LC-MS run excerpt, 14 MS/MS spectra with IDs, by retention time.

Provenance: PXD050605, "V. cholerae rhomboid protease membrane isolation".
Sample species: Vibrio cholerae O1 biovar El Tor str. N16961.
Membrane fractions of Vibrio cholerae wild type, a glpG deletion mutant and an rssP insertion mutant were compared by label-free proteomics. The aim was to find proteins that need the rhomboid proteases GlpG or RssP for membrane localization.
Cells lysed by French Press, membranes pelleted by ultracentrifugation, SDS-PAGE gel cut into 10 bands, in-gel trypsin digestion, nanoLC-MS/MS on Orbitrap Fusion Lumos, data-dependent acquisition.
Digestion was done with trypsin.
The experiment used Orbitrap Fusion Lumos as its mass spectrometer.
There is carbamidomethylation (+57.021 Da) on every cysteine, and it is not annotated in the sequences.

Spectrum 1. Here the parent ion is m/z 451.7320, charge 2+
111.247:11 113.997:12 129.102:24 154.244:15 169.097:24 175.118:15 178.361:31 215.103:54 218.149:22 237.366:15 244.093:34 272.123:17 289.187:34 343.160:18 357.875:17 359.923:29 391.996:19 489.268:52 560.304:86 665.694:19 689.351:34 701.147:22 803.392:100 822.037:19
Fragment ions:
ion	m/z
y(2)	218.15
y(3)	289.19
y(5)	489.27
y(6)	560.30
y(8)	803.39
b(2)	215.10
b(3)	343.16
y(1)-H2O	129.10
internal DQ	244.09
internal AAE	272.12
Call: VDQAAEAAK
Certainty: 99%
Other candidates: nothing close
Matched intensity: 61% | Order not shown by the fragments: A5-E6, A8-K9

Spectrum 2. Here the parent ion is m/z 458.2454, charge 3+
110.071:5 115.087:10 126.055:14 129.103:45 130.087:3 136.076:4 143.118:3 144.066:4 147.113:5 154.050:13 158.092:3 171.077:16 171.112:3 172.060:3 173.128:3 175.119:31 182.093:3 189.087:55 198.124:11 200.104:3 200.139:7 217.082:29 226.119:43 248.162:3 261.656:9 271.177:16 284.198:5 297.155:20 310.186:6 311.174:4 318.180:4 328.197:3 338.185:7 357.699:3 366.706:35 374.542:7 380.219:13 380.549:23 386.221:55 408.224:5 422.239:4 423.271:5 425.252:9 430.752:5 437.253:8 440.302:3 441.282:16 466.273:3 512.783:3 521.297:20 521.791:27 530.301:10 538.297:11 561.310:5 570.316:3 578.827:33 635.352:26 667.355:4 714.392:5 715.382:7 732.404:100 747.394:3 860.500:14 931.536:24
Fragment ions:
ion	m/z
y(1)	175.12
y(2)	338.19
y(3)	437.25
y(4)	538.30
y(5)	635.35
y(5)++	318.18
y(6)	732.40
y(6)++	366.71
y(7)	860.50
y(7)++	430.75
y(8)	931.54
y(8)++	466.27
y(9)++	530.30
y(10)++	578.83
y(10)+++	386.22
b(2)	217.08
y(1)-NH3	158.09
y(6)-H2O	714.39
y(6)-NH3	715.38
y(6)-H2O++	357.70
y(7)-NH3++	422.24
y(9)-H2O++	521.30
y(9)-NH3++	521.79
y(10)-NH3++	570.32
a(2)	189.09
internal PQ-CO	198.12
internal QA	200.10
internal AK	200.14
internal PQ	226.12
internal PQA	297.16
internal QAK	328.20
internal PQAK	425.25
immonium Y	136.08
Call: SEPQAKPPTVYR
Certainty: 99%
Other candidates: nothing close
Matched intensity: 71% | Order not shown by the fragments: S1-E2

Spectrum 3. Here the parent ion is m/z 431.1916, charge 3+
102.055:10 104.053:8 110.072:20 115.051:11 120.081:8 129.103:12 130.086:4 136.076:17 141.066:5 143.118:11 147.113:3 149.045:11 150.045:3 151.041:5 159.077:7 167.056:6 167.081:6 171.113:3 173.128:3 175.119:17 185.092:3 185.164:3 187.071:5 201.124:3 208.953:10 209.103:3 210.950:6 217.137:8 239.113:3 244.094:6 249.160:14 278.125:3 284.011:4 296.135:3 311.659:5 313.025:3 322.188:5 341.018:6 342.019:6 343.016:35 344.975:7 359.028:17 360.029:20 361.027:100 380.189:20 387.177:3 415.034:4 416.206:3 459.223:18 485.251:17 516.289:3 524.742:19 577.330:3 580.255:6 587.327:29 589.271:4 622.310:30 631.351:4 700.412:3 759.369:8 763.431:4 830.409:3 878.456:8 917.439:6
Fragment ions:
ion	m/z
y(1)	175.12
y(7)	830.41
y(8)	917.44
y(8)++	459.22
y(9)++	524.74
y(10)++	589.27
b(2)	244.09
y(10)-H2O++	580.26
immonium E	102.06
immonium M	104.05
Call: NEMSDLNANQR
Certainty: 90%
Other candidates: nothing close
Matched intensity: 15% | Order not shown by the fragments: D5-Q10

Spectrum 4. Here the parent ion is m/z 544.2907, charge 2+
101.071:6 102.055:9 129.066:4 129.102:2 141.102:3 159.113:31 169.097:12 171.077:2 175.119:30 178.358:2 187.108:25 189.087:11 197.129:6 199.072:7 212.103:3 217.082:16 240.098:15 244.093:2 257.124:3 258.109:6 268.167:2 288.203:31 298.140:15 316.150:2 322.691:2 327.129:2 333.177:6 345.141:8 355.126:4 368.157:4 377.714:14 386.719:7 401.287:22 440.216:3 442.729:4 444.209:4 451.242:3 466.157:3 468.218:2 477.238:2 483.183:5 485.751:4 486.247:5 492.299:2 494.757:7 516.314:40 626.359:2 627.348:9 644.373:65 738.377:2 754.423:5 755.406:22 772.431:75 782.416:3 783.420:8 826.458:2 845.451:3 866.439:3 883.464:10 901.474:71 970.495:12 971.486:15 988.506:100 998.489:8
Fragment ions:
ion	m/z
y(1)	175.12
y(2)	288.20
y(3)	401.29
y(4)	516.31
y(5)	644.37
y(5)++	322.69
y(6)	772.43
y(6)++	386.72
y(7)	901.47
y(7)++	451.24
y(8)	988.51
y(8)++	494.76
b(2)	187.11
b(3)	316.15
b(4)	444.21
y(5)-H2O	626.36
y(5)-NH3	627.35
y(6)-H2O	754.42
y(6)-NH3	755.41
y(6)-H2O++	377.71
y(7)-H2O	883.46
y(7)-NH3++	442.73
y(8)-H2O	970.50
y(8)-NH3	971.49
y(8)-H2O++	485.75
y(8)-NH3++	486.25
b(2)-H2O	169.10
b(3)-H2O	298.14
a(2)	159.11
internal SE-CO	189.09
internal SE-H2O	199.07
internal SE	217.08
internal EQ-H2O	240.10
internal QD	244.09
internal QQ	257.12
internal EQ	258.11
internal SEQ-H2O	327.13
internal SEQ	345.14
immonium Q	101.07
immonium E	102.06
Call: VSEQQDIIR
Certainty: 99%
Other candidates: nothing close
Matched intensity: 90% | Order not shown by the fragments: none

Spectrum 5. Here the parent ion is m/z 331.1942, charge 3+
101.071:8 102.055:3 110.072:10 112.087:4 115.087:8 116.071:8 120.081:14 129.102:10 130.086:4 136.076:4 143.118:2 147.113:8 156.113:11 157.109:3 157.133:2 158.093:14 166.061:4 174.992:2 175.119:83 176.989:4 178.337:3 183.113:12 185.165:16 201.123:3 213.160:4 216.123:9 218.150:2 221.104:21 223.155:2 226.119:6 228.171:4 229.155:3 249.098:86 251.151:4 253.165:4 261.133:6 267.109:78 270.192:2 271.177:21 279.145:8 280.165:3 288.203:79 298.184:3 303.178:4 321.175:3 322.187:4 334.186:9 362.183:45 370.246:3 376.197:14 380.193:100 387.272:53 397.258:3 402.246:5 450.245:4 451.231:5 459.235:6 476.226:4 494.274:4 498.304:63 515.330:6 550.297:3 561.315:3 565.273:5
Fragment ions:
ion	m/z
y(1)	175.12
y(2)	288.20
y(3)	387.27
y(4)	515.33
b(2)	267.11
b(3)	380.19
y(1)-H2O	157.11
y(1)-NH3	158.09
y(2)-H2O	270.19
y(2)-NH3	271.18
y(3)-NH3	370.25
y(4)-NH3	498.30
y(5)-NH3++	298.18
b(2)-H2O	249.10
b(3)-H2O	362.18
b(4)-H2O	459.24
a(1)	102.06
internal VI-CO	185.17
internal VI	213.16
internal HL-CO	223.16
internal PQ	226.12
internal HL	251.15
immonium Q	101.07
immonium H	110.07
immonium R-NH3	112.09
Call: EHLPQVIR
Certainty: 99%
Other candidates: nothing close
Matched intensity: 75% | Order not shown by the fragments: E1-H2

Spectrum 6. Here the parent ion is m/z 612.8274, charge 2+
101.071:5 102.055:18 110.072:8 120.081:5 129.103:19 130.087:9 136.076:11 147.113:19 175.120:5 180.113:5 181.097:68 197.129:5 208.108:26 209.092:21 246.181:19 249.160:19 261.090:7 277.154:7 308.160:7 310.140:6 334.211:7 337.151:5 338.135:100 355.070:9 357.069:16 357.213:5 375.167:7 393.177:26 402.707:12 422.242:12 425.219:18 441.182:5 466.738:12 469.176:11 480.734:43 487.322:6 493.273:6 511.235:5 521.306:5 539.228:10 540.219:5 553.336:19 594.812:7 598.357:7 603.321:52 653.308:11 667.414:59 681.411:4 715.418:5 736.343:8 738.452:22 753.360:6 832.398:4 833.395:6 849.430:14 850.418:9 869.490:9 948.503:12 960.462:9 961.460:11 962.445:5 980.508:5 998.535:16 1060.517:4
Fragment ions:
ion	m/z
y(1)	147.11
y(9)	849.43
y(9)++	425.22
y(10)	948.50
b(2)	277.15
y(1)-H2O	129.10
y(1)-NH3	130.09
y(9)-NH3	832.40
a(2)	249.16
immonium E	102.06
immonium Y	136.08
Call: YIVSASSEVAAK
Certainty: 90%
Other candidates: nothing close
Matched intensity: 16% | Order not shown by the fragments: Y1-I2, S4-A11

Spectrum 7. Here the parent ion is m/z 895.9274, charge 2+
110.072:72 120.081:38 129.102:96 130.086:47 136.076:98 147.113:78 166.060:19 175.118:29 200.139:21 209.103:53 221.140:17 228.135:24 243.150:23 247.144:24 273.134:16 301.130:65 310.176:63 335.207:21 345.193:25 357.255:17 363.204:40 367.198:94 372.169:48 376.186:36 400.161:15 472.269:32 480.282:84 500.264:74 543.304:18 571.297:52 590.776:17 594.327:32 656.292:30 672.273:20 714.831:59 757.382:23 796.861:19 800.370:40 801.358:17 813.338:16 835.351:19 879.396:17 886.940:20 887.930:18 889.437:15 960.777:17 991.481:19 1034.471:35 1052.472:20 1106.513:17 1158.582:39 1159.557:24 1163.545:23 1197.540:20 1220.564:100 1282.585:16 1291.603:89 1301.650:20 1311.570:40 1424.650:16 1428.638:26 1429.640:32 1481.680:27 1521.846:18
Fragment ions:
ion	m/z
y(1)	147.11
y(2)	310.18
y(3)	367.20
y(4)	480.28
y(5)	594.33
y(6)	757.38
y(8)	991.48
y(9)	1106.51
y(10)	1163.55
y(11)	1220.56
y(12)	1291.60
y(13)	1428.64
y(13)++	714.83
b(2)	200.14
b(3)	363.20
b(4)	500.26
b(5)	571.30
b(8)	800.37
b(10)	1034.47
b(11)	1197.54
b(12)	1311.57
b(12)++	656.29
b(13)	1424.65
b(14)	1481.68
y(1)-H2O	129.10
y(1)-NH3	130.09
b(3)-H2O	345.19
a(3)	335.21
a(4)	472.27
a(5)	543.30
precursor-H2O++	886.94
internal HA	209.10
internal NL	228.14
internal YH-CO	273.13
internal YH	301.13
internal AYH	372.17
immonium H	110.07
immonium F	120.08
immonium Y	136.08
y(13) M+1	1429.64
Call: KAYHAGGDFSYNLGYK
Certainty: 99%
Other candidates: nothing close
Matched intensity: 79% | Order not shown by the fragments: K1-A2, F9-S10

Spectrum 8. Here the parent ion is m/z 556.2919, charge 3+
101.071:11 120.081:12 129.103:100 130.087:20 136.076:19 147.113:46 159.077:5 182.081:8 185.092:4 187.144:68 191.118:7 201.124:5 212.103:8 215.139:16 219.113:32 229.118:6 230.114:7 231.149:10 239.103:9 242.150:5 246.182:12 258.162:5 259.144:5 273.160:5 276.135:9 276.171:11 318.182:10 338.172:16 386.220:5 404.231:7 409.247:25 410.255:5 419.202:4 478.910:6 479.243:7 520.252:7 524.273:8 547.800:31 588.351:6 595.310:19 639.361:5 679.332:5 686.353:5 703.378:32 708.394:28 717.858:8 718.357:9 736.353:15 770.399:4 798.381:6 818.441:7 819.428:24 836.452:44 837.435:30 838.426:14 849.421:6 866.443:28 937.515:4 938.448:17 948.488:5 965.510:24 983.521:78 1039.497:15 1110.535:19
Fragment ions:
ion	m/z
y(5)	679.33
y(6)	736.35
y(7)++	419.20
y(8)	938.45
y(9)	1039.50
y(9)++	520.25
y(10)	1110.54
b(2)	215.14
y(13)-H2O++	717.86
y(13)-NH3++	718.36
a(2)	187.14
immonium Q	101.07
immonium F	120.08
immonium Y	136.08
Call: TLQTIATTTGGHYFR
Certainty: 99%
Other candidates: nothing close
Matched intensity: 22% | Order not shown by the fragments: T1-L2, Q3-I5, G11-R15
Probable co-eluting peptide: KFQLADYVK/2 at m/z 556.31, with y(1) 147.11, y(2) 246.18, b(2) 276.17, b(3) 404.23, y(3) 409.25, y(4) 524.27, b(5) 588.35, y(5) 595.31, b(6) 703.38, y(6) 708.39, y(7) 836.45, b(7) 866.44, b(8) 965.51, y(8) 983.52

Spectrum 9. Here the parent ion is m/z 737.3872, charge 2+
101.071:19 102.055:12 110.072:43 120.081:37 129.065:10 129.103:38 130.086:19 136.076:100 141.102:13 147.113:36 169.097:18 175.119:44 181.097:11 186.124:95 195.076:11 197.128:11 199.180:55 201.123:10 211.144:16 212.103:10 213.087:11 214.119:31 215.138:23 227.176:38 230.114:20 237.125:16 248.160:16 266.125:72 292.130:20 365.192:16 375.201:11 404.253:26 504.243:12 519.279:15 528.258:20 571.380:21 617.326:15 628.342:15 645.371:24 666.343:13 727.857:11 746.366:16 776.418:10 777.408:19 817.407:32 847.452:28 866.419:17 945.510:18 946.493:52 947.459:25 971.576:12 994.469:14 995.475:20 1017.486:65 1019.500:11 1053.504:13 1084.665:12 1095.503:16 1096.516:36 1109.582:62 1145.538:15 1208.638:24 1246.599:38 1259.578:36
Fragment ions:
ion	m/z
y(1)	175.12
y(5)	645.37
y(6)	776.42
y(7)	847.45
y(9)	1109.58
y(10)	1208.64
b(2)	129.07
b(3)	266.13
b(4)	365.19
b(5)	528.26
y(5)-NH3	628.34
a(2)	101.07
immonium H	110.07
immonium Y	136.08
Call: AGHVYVAMPPLYR
Certainty: 99%
Other candidates: nothing close
Matched intensity: 30% | Order not shown by the fragments: A1-G2, P9-Y12
Probable co-eluting peptide: ILTQAEAEIEAER/2 at m/z 736.88, with b(2) 227.18, y(3) 375.20, y(4) 504.24, y(5) 617.33, y(6) 746.37, y(7) 817.41, y(9) 1017.49, y(10) 1145.54, y(11) 1246.60

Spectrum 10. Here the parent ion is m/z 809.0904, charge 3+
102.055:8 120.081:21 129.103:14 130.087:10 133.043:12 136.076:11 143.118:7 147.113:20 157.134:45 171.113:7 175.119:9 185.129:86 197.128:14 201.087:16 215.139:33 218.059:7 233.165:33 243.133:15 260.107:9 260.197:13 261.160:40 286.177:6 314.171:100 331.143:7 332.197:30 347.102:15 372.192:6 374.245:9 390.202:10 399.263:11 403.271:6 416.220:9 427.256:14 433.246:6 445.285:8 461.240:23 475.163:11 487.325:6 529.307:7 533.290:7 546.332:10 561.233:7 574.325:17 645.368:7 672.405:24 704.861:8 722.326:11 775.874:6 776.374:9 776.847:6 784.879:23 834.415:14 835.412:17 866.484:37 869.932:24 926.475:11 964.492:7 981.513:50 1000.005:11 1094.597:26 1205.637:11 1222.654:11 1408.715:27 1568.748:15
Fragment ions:
ion	m/z
y(1)	147.11
y(2)	260.20
y(4)	487.33
y(6)	672.41
y(8)	866.48
y(9)	981.51
y(10)	1094.60
y(11)	1222.65
y(13)	1408.72
y(13)++	704.86
y(14)	1568.75
y(14)++	784.88
y(15)++	834.42
y(16)++	869.93
y(17)++	926.48
y(18)++	1000.01
b(2)	185.13
b(3)	314.17
b(4)	427.26
b(5)	574.33
y(1)-H2O	129.10
y(1)-NH3	130.09
y(9)-NH3	964.49
y(11)-NH3	1205.64
y(14)-H2O++	775.87
a(2)	157.13
a(3)	286.18
a(4)	399.26
a(5)	546.33
internal AV-CO	143.12
internal AV	171.11
internal AE	201.09
internal EI-CO	215.14
internal CG	218.06
internal IF-CO	233.17
internal EI	243.13
internal VC	260.11
internal IF	261.16
internal AVC	331.14
internal FIA	332.20
internal CGE	347.10
internal EIF-H2O	372.19
internal IFI	374.25
internal EIF	390.20
internal IFIA	445.29
internal AEIF	461.24
internal CGEQ	475.16
immonium E	102.06
immonium F	120.08
immonium C(cam)	133.04
y(14)-H2O++ M+1	776.37
Call: LAEIFIAVCGEQLDGHGQNLIK
Certainty: 99%
Other candidates: nothing close
Matched intensity: 90% | Order not shown by the fragments: L1-A2, G10-E11, G15-H16, G17-Q18, N19-L20

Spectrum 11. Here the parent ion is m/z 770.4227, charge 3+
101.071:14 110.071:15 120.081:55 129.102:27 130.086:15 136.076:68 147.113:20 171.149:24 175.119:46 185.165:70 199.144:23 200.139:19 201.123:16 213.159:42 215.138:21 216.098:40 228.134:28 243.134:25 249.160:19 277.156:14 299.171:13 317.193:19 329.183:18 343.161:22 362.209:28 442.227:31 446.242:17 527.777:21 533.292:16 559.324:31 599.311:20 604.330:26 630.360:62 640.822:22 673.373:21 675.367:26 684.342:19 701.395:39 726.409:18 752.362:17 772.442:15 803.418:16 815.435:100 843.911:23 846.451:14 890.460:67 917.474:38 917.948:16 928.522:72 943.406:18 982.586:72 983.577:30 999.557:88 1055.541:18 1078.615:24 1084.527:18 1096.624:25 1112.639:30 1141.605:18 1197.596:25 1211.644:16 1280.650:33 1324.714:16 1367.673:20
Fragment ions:
ion	m/z
y(1)	175.12
y(3)	317.19
y(4)	446.24
y(5)	559.32
y(6)	630.36
y(7)	701.40
y(8)	815.44
y(9)	928.52
y(10)	999.56
y(11)	1112.64
b(2)	213.16
b(4)	442.23
b(10)	1084.53
a(2)	185.17
internal ALN	299.17
internal TNL	329.18
internal IND	343.16
immonium Q	101.07
Call: VINDIADQTNLLALNAAIEAAR
Certainty: 99%
Other candidates: nothing close
Matched intensity: 39% | Order not shown by the fragments: V1-I2, N3-D4, I5-N10
Probable co-eluting peptide: VVYLFGYVSPEHAEMAIGVAR/3 at m/z 770.06, with b(2) 199.14, b(3) 362.21, y(8) 846.45, y(12) 1280.65, y(13) 1367.67

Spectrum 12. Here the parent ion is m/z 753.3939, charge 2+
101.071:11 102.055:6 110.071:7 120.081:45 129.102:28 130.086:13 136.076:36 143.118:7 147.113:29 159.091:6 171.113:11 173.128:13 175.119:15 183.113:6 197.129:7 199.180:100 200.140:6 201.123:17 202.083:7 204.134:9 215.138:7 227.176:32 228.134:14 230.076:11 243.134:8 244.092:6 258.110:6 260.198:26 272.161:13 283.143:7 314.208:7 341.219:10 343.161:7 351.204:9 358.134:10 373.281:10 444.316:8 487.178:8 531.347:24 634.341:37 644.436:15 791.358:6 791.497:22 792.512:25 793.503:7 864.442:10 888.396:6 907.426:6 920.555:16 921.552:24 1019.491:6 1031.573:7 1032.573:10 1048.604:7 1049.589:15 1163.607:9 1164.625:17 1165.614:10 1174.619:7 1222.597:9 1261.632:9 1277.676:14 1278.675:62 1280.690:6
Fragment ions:
ion	m/z
y(1)	147.11
y(2)	204.13
y(3)	351.20
y(5)	634.34
y(7)	864.44
y(11)	1222.60
b(2)	171.11
b(4)	341.22
y(1)-H2O	129.10
y(1)-NH3	130.09
a(2)	143.12
internal GLG	228.13
immonium F	120.08
immonium W	159.09
Call: IGLGSDVMVPWFGK
Certainty: 99%
Other candidates: nothing close
Matched intensity: 25% | Order not shown by the fragments: I1-G2, S5-V7, M8-V9, P10-W11
Probable co-eluting peptide: LINDQEFISAILK/2 at m/z 752.42, with b(2) 227.18, y(2) 260.20, y(3) 373.28, y(4) 444.32, y(6) 644.44, y(9) 1048.60, y(11) 1277.68

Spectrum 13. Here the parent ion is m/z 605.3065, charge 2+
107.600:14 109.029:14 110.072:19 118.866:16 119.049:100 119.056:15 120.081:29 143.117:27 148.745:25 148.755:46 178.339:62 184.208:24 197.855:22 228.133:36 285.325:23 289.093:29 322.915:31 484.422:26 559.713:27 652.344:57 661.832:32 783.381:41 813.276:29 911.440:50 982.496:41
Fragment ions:
ion	m/z
y(6)	652.34
y(7)	783.38
y(9)	911.44
y(10)	982.50
b(3)	228.13
Call: GAVAGAMGISYGR
Certainty: 90%
Other candidates: nothing close
Matched intensity: 27% | Order not shown by the fragments: G1-V3, G5-A6, G8-R13

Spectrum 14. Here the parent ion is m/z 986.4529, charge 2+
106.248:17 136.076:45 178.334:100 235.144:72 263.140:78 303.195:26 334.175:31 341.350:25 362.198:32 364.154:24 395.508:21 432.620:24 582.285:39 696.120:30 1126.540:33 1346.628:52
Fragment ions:
ion	m/z
y(3)	362.20
y(5)	582.29
y(11)	1126.54
y(13)	1346.63
b(2)	263.14
b(3)	334.18
a(2)	235.14
immonium Y	136.08
Call: VYAEYGYGDGTTLGYTNK
Certainty: 90%
Other candidates: nothing close
Matched intensity: 59% | Order not shown by the fragments: V1-Y2, E4-Y5, G6-Y7, G8-L13, G14-Y15, T16-K18